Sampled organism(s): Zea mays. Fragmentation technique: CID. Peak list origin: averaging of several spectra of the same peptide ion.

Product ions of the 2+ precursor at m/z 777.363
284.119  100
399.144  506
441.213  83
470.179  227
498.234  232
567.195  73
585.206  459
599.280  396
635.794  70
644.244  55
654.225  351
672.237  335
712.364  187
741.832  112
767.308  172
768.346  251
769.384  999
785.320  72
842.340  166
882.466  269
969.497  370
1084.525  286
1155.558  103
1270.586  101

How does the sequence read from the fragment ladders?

The precursor m/z of 777.363 at charge 2+ translates to a neutral mass of 1552.711 Da.

y ions: C-terminus first, starting mass water plus a proton (19.018):
y ion 441.213: +422.195 = a stretch that the mass alone does not identify
y ion 498.234: +57.021 = G
y ion 599.280: +101.046 = T
y ion 712.364: +113.084 = L/I
y ion 769.384: +57.020 = G
y ion 882.466: +113.082 = L/I
y ion 969.497: +87.031 = S
y ion 1084.525: +115.028 = D
y ion 1155.558: +71.033 = A
y ion 1270.586: +115.028 = D
What is left from the last y ion to MH+: 283.13 = a gap that fits P + W (order open)

The b ladder begins at 1.007 (a proton) and is read from the N-terminus:
b ion 284.119: +283.112 = a stretch that the mass alone does not identify
b ion 399.144: +115.025 = D
b ion 470.179: +71.035 = A
b ion 585.206: +115.027 = D
b ion 672.237: +87.031 = S
b ion 785.320: +113.083 = L/I
b ion 842.340: +57.020 = G

Putting the steps together: {283.112}DADSLGLTG{422.195}. This is not a full sequence. L is written for L/I.

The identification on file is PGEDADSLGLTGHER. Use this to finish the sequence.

283.112: PGE, 283.117 by calculation
422.195: HER, 422.203 by calculation
Peptide mass: 1552.712 Da (calculated).

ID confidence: 99%
Ions assigned:
ion	m/z
b3	284.119
b4	399.144
y3	441.213
b5	470.179
y4	498.234
b6-H2O	567.195
b6	585.206
y5	599.280
y12(2+)	635.794
a7	644.244
b7-H2O	654.225
b7	672.237
y6	712.364
b8-H2O	767.308
prec-H2O(2+)	768.346
y7	769.384
b8	785.320
b9	842.340
y8	882.466
y9	969.497
y10	1084.525
y11	1155.558
y12	1270.586